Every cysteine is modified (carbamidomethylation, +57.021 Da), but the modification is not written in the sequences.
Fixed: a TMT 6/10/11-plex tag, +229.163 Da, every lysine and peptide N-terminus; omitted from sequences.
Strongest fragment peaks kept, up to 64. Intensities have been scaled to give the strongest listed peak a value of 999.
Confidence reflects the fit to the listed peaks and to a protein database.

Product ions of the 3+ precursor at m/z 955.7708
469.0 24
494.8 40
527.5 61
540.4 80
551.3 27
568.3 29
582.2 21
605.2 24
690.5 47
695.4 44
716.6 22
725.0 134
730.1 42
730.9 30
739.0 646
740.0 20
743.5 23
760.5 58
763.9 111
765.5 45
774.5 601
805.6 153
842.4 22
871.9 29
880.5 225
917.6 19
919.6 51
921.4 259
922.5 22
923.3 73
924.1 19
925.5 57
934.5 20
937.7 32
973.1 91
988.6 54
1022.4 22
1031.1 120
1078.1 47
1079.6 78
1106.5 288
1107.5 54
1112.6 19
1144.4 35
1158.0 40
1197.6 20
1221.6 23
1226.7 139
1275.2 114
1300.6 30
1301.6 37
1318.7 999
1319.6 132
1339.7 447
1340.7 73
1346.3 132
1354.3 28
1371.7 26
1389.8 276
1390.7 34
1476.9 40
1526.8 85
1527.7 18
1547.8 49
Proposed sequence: SPLYDNCFLHAPDGQPLCTCDR
Confidence in the match: 0.99
Modified residues: only the fixed ones; Formula: C119[13C]4H186N33[15N]O39S3; Calculated mass: 2864.2883 Da; Backbone bonds with an ion: 16 of 21; Species: Homo sapiens; Precursor neutral mass: 2864.291 Da; Stretches of unproven order: P2-L3, G14-Q15, P16-L17, T19-D21
Identified fragments:
527.5,b3
551.3,y4
690.5,b4
695.4,y12++
739.0,b10++
763.9,y13++
765.5,b11-H2O++
774.5,b11++
805.6,b5
880.5,b13++
919.6,b6
921.4,y7
922.5,y7 isotope
973.1,b15++
1031.1,y17++
1078.1,b17++
1079.6,b7
1106.5,y9
1107.5,y9 isotope
1221.6,y10
1226.7,b8
1275.2,y21++
1300.6,y11-H2O
1301.6,y11-NH3
1318.7,y11
1319.6,y11 isotope
1339.7,b9
1340.7,b9 isotope
1346.3,b21++
1371.7,y12-H2O
1389.8,y12
1390.7,y12 isotope
1476.9,b10
1526.8,y13
1527.7,y13 isotope
1547.8,b11

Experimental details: Sample species: Homo sapiens. Conditions of this sample: run type: fraction series; strain: Jurkat; material: cells; health: T-cell acute lymphoblastic leukemia cell line; time: 4 hours; tmt channels: vehicle (DMSO) x3, ALV1 1 µM, ALV2 1 µM; fraction: 18. The proteins had been digested by trypsin. Precursors were fragmented using CID; instrument: Orbitrap Fusion Lumos. Fragments were measured at unit resolution, so match them within 0.5 m/z.